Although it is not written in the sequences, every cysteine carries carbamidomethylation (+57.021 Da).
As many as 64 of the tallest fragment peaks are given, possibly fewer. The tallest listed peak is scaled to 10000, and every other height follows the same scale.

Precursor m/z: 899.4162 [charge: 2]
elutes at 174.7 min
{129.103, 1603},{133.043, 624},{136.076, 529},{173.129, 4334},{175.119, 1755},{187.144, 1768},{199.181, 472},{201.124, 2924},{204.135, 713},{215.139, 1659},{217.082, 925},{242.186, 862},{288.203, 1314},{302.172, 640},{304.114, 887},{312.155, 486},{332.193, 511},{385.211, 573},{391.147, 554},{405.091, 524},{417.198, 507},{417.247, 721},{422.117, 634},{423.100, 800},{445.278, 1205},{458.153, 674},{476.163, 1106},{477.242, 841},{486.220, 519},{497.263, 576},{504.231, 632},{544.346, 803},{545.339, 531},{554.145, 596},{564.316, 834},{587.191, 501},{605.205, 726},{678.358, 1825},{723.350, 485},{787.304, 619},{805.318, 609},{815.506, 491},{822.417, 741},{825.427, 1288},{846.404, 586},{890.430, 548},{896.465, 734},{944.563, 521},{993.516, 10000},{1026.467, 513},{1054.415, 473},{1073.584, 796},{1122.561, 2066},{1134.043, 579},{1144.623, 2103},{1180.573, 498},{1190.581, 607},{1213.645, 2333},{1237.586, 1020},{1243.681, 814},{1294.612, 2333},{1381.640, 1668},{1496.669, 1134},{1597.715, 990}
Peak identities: [(175.119, "y1 +R"), (288.203, "y2 +I"), (417.247, "y3 +E"), (564.316, "y4 +F"), (678.358, "y5 +N"), (825.427, "y6 +F"), (896.465, "y7 +A"), (993.516, "y8 +P"), (497.263, "y8^2"), (1122.561, "y9 +E"), (1237.586, "y10 +D"), (1294.612, "y11 +G"), (1381.640, "y12 +S"), (1496.669, "y13 +D"), (1597.715, "y14 +T"), (201.124, "b2 +SI"), (302.172, "b3 +T"), (417.198, "b4 +D"), (504.231, "b5 +S"), (805.318, "b8 +GDE"), (486.220, "b5-18"), (787.304, "b8-18"), (173.129, "a2"), (187.144, "internal-IT-28"), (215.139, "internal-IT"), (217.082, "internal-TD"), (304.114, "internal-TDS")]
Sequences that fit:
* SITDSGDEPAFNFEIR (confidence 0.99)
Formula: C78H116N20O29
Calculated monoisotopic mass: 1796.8217 Da
Mass error: -2.1 ppm
Matched intensity: 61%
Backbone bonds with an ion: 14 of 15
Precursor neutral mass: 1796.818 Da
Residues the ladder does not order: S1-I2

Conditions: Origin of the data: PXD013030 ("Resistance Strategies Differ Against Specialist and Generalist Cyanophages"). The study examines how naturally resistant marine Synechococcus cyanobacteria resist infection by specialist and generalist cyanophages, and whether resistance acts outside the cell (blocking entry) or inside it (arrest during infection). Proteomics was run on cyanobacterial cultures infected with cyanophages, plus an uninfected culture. Conditions of this sample: organism: Synechococcus; treatment: cyanophage infection. The digest was prepared with trypsin. These are HCD spectra acquired on Q Exactive.